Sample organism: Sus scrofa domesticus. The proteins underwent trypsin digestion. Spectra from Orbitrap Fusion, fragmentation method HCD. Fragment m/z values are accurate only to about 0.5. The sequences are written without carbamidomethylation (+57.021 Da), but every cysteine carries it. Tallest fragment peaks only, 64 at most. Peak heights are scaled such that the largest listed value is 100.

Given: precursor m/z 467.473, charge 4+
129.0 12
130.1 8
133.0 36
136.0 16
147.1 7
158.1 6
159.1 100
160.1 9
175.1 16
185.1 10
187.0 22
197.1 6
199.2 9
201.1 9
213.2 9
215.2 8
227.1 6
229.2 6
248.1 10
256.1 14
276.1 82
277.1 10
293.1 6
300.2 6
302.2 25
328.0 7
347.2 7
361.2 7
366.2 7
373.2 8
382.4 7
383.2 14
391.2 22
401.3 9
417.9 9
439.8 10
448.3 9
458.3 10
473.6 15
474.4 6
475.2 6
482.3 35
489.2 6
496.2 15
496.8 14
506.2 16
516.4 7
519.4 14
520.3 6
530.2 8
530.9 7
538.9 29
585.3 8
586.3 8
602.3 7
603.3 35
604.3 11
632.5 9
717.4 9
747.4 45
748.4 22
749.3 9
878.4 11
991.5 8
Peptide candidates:
#1 ADRDKYELLCPDN(deam)TR: confident
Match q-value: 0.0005 | Stretches of unproven order: A1-D2, R3-D4, Y6-E7
Peak labels:
136.0	imm(Y)
158.1	y1-NH3
159.1	a2
175.1	y1
187.0	b2
276.1	y2
302.2	y5++
373.2	y3-H2O
382.4	y6++
391.2	y3
439.8	b7++
458.3	b4
489.2	y4-NH3
496.2	b8++
506.2	y4
585.3	y5-H2O
586.3	b5
603.3	y5
604.3	y5 isotope
878.4	b7
991.5	b8